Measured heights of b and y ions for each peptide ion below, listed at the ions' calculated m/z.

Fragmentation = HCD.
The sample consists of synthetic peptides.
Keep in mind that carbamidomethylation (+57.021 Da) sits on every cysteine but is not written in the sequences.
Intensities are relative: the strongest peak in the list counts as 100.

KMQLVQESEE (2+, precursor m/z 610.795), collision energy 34
148.060	100	y1
260.143	7	b2
277.103	14	y2
300.681	3	b5^2+
364.135	8	y3
364.710	4	b6^2+
388.201	18	b3
493.178	4	y4
501.285	29	b4
537.268	3	b9^2+
600.354	54	b5
621.236	6	y5
728.412	21	b6
857.455	17	b7
944.487	14	b8
1073.530	10	b9

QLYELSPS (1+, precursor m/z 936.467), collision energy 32
203.103	76	y2
242.150	100	b2
290.135	34	y3
405.213	77	b3
534.256	73	b4
647.340	22	b5

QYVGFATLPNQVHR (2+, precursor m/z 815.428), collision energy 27
175.119	10	y1
292.129	22	b2
312.178	8	y2
391.198	18	b3
411.246	2	y3
448.219	5	b4
482.770	1	y8^2+
518.288	2	y9^2+
539.305	1	y4
591.823	1	y10^2+
595.287	3	b5
620.333	4	y11^2+
653.348	4	y5
666.325	4	b6
669.867	11	y12^2+
750.401	100	y6
751.399	18	y13^2+
767.372	1	b7
863.485	24	y7
880.456	2	b8
964.532	43	y8
1035.569	45	y9
1182.638	14	y10
1239.659	50	y11
1338.728	28	y12

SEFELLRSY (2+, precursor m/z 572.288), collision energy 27
182.081	16	y1
217.082	63	b2
269.113	13	y2
364.150	15	b3
425.214	28	y3
464.250	24	y7^2+
493.193	14	b4
538.298	46	y4
606.277	6	b5
651.382	66	y5
780.425	58	y6
875.462	14	b7
927.493	100	y7
962.494	6	b8